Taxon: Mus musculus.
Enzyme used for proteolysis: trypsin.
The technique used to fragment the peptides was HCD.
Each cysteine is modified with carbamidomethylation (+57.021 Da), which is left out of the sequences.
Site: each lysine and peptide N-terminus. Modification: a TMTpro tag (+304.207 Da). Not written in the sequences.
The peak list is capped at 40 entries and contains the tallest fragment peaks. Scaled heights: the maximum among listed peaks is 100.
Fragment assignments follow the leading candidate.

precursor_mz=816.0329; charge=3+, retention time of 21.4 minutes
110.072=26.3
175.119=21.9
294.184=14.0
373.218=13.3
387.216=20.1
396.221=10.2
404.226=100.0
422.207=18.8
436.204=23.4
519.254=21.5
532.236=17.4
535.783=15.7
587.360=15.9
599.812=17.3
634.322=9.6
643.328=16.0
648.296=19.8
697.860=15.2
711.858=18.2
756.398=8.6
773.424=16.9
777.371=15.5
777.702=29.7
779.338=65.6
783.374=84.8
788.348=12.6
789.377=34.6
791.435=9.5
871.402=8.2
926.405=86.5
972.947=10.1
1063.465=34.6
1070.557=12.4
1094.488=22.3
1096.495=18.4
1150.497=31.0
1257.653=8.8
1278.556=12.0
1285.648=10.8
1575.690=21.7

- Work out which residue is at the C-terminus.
  Arginine, symbol R.

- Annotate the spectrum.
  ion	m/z
Imm-H	110.072
y1	175.119
b3-H3PO4++	294.184
b5-H3PO4++	387.216
y4	404.226
b5++	436.204
y5	519.254
y9++	532.236
b8-H3PO4++	535.783
b3-H3PO4	587.360
b9-H3PO4++	599.812
b10-H3PO4++	643.328
y6	648.296
b11-H3PO4++	711.858
b5-H3PO4	773.424
y7	779.338
precursor-H3PO4+++	783.374
y14++	788.348
b5	871.402
y8	926.405
b15-H3PO4++	972.947
y9	1063.465
b8-H3PO4	1070.557
y10	1150.497
y11	1278.556
b10-H3PO4	1285.648
y14	1575.690

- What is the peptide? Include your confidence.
  RGS(ph)GEPAEQSHFMEDGTAR
Reliability: 99%

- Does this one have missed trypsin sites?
  Yes, 1; the enzyme did not cut after R1.

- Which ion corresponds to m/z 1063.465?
  The ion observed at m/z 1063.465 is y9. It represents the last 9 residues (HFMEDGTAR), charge 1+.

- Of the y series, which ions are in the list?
  y1, y4, y5, y6, y7, y8, y9, y10, y11 and y14.